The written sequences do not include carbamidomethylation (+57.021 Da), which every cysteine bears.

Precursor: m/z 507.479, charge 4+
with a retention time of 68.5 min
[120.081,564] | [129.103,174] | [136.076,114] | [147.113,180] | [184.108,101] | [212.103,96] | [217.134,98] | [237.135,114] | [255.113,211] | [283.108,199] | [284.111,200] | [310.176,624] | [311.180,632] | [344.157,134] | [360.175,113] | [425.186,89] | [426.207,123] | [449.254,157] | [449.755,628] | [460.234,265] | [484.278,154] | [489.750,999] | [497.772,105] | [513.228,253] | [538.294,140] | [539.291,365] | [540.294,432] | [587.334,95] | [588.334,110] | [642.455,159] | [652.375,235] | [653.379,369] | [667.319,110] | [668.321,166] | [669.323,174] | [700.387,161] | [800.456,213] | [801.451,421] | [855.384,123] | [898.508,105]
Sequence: FPGLHGMFDPEDSHPGMR [60%] / something unlisted [40%]
Measured neutral mass: 2025.887 Da
Matched peaks:
imm. F 120.08
a2 217.13
y4 460.23
y9^2 513.23

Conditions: This sample is of Moorella thermoacetica ATCC 39073 origin. Digested with trypsin. Instrument: Orbitrap Fusion Lumos; fragmentation: HCD.